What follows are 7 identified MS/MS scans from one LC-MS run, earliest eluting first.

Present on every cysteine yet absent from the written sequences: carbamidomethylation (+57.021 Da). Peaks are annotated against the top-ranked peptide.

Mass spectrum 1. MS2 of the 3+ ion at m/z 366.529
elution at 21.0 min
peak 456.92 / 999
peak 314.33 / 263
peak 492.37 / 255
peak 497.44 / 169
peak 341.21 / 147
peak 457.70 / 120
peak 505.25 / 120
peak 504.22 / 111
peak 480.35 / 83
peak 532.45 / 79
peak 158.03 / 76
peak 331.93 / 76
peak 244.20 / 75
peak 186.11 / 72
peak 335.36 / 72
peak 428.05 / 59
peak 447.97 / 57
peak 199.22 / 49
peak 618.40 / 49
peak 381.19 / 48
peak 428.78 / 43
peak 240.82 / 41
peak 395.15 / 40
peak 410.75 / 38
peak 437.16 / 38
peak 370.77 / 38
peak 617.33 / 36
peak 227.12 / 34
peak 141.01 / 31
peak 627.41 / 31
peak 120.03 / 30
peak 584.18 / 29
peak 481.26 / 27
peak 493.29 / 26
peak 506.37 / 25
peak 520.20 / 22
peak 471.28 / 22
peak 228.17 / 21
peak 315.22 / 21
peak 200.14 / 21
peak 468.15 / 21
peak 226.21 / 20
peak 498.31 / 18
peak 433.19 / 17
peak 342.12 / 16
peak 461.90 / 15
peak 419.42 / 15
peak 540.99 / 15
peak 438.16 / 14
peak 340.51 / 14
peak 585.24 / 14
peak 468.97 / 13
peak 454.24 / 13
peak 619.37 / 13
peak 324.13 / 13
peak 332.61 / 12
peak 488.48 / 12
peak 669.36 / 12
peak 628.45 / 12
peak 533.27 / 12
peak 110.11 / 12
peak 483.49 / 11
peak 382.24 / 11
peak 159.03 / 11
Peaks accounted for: 244.20 is y2 | 381.19 is y3 | 480.35 is y4 | 627.41 is y5 | 314.33 is y5^2 | 370.77 is y6^2 | 456.92 is y8^2 | 492.37 is y9^2 | 186.11 is b2 | 471.28 is b5 | 618.40 is b6 | 341.21 is b4-NH3 | 120.03 is Imm-F | 382.24 is y3 isotope | 481.26 is y4 isotope | 619.37 is b6 isotope | 628.45 is y5 isotope
ID: NAGDLFVHPK, high, 99%
PTMs: none
Chemical formula: C50H76N14O14
Matched intensity: 55%
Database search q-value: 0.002
Precursor neutral mass: 1096.565 Da

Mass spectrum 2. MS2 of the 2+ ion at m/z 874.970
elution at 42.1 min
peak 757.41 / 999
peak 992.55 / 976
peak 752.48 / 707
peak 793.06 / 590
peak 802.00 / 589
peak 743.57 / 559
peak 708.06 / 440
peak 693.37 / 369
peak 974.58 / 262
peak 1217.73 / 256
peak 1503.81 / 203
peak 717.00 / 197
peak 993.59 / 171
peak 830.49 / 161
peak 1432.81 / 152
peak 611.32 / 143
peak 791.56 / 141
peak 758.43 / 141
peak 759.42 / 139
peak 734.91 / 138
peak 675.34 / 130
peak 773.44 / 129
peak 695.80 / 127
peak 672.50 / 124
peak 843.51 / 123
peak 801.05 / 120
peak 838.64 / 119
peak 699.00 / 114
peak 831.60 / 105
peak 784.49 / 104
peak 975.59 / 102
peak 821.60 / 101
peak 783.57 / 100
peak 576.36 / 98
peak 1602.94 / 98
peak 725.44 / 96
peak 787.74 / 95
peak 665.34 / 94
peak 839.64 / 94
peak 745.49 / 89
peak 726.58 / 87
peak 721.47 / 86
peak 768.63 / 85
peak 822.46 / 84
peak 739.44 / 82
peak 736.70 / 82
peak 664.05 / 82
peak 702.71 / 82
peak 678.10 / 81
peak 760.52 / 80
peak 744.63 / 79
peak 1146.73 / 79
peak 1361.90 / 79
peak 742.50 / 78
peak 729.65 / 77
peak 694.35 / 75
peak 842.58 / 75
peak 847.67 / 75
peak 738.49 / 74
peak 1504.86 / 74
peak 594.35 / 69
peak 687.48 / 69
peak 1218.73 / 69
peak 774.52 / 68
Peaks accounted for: 757.41 is y9 | 791.56 is b8 | 992.55 is b10 | 1146.73 is b12 | 1217.73 is b13 | 1361.90 is b15 | 1432.81 is b16 | 717.00 is b16^2 | 1503.81 is b17 | 752.48 is b17^2 | 1602.94 is b18 | 802.00 is b18^2 | 739.44 is y9-H2O | 773.44 is b8-H2O | 974.58 is b10-H2O | 708.06 is b16-H2O^2 | 758.43 is y9 isotope | 993.59 is b10 isotope | 1218.73 is b13 isotope | 1504.86 is b17 isotope
ID: VLLGAHSLSNPGAGSAAVQ, high, 99%
PTMs: none
Chemical formula: C75H125N23O25
Matched intensity: 51%
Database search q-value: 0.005
Precursor neutral mass: 1747.925 Da

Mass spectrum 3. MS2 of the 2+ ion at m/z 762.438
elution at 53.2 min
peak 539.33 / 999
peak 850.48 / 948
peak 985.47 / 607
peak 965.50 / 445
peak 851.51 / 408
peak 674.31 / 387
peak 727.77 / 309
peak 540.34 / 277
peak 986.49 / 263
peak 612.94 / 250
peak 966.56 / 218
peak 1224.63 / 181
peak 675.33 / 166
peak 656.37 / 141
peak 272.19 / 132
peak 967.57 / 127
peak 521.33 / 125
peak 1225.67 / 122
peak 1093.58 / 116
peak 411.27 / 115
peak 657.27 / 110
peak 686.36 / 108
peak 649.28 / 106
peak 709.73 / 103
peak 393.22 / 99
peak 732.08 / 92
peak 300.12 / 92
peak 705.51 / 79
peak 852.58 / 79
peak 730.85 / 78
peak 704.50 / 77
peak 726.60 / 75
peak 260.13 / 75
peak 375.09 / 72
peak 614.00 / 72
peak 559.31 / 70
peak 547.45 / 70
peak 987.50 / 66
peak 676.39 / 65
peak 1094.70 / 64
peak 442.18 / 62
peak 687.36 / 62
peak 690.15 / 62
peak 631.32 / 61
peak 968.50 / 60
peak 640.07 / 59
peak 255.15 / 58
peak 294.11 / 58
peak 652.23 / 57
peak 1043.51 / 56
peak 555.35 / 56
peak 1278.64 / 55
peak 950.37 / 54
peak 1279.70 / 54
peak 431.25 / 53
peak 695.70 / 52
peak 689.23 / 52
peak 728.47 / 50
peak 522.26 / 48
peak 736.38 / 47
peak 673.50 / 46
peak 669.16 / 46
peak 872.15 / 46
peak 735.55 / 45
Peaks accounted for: 442.18 is y4 | 539.33 is y5 | 850.48 is y8 | 965.50 is y9 | 1093.58 is y10 | 547.45 is y10^2 | 1224.63 is y11 | 612.94 is y11^2 | 300.12 is b2 | 431.25 is b3 | 559.31 is b4 | 674.31 is b5 | 985.47 is b8 | 1278.64 is b11 | 521.33 is y5-H2O | 735.55 is y7-H2O | 736.38 is y7-NH3 | 656.37 is b5-H2O | 272.19 is a2 | 540.34 is y5 isotope | 675.33 is b5 isotope | 851.51 is y8 isotope | 966.56 is y9 isotope | 986.49 is b8 isotope | 1094.70 is y10 isotope | 1225.67 is y11 isotope | 1279.70 is b11 isotope
ID: WIMKDPTIPPVVK, high, 99%
PTMs: none
Chemical formula: C73H118N16O17S
Matched intensity: 69%
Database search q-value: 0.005
Precursor neutral mass: 1522.861 Da

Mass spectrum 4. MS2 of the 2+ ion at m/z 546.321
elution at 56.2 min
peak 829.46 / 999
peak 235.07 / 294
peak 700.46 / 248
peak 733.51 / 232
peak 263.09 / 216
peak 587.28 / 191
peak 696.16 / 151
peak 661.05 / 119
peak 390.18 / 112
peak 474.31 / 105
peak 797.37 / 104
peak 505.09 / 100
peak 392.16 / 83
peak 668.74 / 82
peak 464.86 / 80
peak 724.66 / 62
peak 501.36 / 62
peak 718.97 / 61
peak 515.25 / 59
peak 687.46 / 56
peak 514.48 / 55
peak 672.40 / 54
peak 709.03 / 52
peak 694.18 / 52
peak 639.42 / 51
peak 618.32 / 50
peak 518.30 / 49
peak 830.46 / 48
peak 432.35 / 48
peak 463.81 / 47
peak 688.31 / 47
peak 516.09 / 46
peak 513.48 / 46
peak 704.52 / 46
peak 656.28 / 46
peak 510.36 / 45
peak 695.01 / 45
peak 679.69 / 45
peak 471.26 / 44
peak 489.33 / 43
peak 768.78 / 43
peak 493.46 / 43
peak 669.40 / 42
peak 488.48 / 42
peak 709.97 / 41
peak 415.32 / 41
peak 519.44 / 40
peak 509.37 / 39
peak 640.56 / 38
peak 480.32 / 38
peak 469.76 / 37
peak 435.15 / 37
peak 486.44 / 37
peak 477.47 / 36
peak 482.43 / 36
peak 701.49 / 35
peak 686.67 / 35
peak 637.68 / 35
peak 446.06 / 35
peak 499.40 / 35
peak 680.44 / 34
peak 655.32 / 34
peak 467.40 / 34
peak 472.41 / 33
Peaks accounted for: 474.31 is y4 | 587.28 is y5 | 700.46 is y6 | 829.46 is y7 | 263.09 is b2 | 392.16 is b3 | 505.09 is b4 | 618.32 is b5 | 235.07 is a2 | 701.49 is y6 isotope | 830.46 is y7 isotope
ID: YVEILN[+0.9840]IVK, high, 98%
PTMs: deamidation on N6
Chemical formula: C52H86N10O15
Matched intensity: 45%
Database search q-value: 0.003
Precursor neutral mass: 1090.627 Da

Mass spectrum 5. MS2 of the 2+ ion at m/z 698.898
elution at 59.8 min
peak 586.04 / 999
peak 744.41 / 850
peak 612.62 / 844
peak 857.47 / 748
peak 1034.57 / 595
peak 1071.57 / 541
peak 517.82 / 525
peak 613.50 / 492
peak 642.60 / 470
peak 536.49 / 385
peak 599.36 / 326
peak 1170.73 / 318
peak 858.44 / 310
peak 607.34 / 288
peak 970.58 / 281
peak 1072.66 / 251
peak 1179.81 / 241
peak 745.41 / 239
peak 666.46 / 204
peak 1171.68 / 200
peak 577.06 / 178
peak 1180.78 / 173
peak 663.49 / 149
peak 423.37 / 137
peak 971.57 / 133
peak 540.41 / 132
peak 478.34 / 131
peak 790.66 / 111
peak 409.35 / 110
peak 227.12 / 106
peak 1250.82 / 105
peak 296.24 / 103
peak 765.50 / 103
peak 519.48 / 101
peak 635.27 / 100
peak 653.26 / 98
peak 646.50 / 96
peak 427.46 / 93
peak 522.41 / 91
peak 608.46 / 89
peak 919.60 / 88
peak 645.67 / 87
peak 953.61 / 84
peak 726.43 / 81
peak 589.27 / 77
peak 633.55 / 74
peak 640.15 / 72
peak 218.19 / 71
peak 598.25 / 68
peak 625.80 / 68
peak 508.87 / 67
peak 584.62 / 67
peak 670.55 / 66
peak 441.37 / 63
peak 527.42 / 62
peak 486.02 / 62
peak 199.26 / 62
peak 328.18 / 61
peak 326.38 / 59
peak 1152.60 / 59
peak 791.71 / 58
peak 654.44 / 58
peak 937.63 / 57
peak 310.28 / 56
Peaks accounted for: 218.19 is y2 | 478.34 is y4 | 607.34 is y5 | 744.41 is y6 | 857.47 is y7 | 970.58 is y8 | 486.02 is y8^2 | 1071.57 is y9 | 536.49 is y9^2 | 1170.73 is y10 | 586.04 is y10^2 | 642.60 is y11^2 | 227.12 is b2 | 326.38 is b3 | 427.46 is b4 | 540.41 is b5 | 790.66 is b7 | 919.60 is b8 | 1179.81 is b10 | 1250.82 is b11 | 589.27 is y5-H2O | 726.43 is y6-H2O | 953.61 is y8-NH3 | 527.42 is y9-H2O^2 | 1152.60 is y10-H2O | 577.06 is y10-H2O^2 | 633.55 is y11-H2O^2 | 409.35 is b4-H2O | 522.41 is b5-H2O | 199.26 is a2 | 608.46 is y5 isotope | 745.41 is y6 isotope | 791.71 is b7 isotope | 858.44 is y7 isotope | 971.57 is y8 isotope | 1072.66 is y9 isotope | 1171.68 is y10 isotope | 1180.78 is b10 isotope
ID: ILVTLLHEMQ[+0.9840]AK, fairly high, 95%
PTMs: deamidation on Q10
Chemical formula: C63H109N15O18S
Matched intensity: 64%
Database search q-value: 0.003
Precursor neutral mass: 1395.781 Da

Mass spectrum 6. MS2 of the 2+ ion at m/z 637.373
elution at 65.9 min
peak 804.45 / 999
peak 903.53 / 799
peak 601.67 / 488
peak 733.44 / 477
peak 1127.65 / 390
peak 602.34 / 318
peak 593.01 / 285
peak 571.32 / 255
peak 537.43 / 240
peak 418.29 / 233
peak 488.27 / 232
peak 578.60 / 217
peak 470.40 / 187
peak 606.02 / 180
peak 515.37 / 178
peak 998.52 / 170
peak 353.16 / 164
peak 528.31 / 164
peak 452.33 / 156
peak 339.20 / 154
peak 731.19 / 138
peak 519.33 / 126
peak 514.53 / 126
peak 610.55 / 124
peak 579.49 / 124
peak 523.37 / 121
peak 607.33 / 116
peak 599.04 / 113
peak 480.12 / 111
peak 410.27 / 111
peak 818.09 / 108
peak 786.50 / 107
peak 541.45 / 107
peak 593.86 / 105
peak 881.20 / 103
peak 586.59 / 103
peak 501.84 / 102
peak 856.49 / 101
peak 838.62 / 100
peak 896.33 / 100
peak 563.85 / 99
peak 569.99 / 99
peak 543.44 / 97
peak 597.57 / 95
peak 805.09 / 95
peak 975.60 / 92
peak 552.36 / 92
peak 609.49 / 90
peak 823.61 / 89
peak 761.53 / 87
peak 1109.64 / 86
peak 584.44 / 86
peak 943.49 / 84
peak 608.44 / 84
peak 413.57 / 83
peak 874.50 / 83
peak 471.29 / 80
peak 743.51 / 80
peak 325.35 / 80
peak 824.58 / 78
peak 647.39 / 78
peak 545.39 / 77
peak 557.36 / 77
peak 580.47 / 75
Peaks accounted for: 418.29 is y4 | 733.44 is y7 | 804.45 is y8 | 903.53 is y9 | 552.36 is y11^2 | 470.40 is b5 | 541.45 is b6 | 743.51 is b8 | 856.49 is b9 | 943.49 is b10 | 1127.65 is b12 | 786.50 is y8-H2O | 353.16 is b4-H2O | 452.33 is b5-H2O | 523.37 is b6-H2O | 1109.64 is b12-H2O | 471.29 is b5 isotope
ID: GLSIVADSLSAIK, high, 99%
PTMs: none
Chemical formula: C56H100N14O19
Matched intensity: 40%
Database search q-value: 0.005
Precursor neutral mass: 1272.731 Da

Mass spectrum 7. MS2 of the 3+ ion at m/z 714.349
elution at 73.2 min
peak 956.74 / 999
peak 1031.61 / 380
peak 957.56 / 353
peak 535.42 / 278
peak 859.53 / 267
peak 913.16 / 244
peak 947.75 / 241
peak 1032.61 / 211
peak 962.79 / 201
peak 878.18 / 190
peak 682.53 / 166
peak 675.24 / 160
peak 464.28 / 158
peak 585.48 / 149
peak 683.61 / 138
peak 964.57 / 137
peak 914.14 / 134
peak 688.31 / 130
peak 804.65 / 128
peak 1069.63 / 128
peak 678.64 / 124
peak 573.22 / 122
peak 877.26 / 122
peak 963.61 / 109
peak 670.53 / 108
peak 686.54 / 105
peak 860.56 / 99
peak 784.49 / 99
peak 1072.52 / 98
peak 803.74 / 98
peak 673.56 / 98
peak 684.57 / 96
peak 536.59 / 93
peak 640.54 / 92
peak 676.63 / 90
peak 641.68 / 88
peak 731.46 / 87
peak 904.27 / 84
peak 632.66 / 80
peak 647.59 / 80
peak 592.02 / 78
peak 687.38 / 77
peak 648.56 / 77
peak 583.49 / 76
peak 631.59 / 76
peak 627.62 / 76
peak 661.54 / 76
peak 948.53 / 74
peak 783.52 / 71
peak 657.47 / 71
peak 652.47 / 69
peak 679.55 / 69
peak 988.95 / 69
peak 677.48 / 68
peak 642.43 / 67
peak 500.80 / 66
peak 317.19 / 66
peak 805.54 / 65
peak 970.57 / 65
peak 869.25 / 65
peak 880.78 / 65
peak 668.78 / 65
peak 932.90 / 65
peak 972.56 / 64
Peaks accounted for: 731.46 is y7 | 859.53 is y9 | 972.56 is y10 | 1069.63 is y11 | 592.02 is y12^2 | 956.74 is y19^2 | 1072.52 is b10 | 585.48 is b11^2 | 670.53 is b13^2 | 657.47 is y6-NH3 | 784.49 is y8-H2O | 661.54 is b13-H2O^2 | 535.42 is y11^2 or b5 | 913.16 is y18^2 or b18^2 | 860.56 is y9 isotope
ID: TQSAFSEEGLPIGAGLEDLGK plus a sodium ion in place of a proton (+21.982 Da), site not determined, fairly high, 90%
Precursor neutral mass: 2140.025 Da

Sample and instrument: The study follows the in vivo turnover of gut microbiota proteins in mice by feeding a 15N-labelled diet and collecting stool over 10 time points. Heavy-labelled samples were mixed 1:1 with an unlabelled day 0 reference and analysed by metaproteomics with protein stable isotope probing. Peptides were produced with trypsin as the protease. Acquired on LTQ Orbitrap Elite with CID. Expect fragment mass errors of up to 0.5 m/z.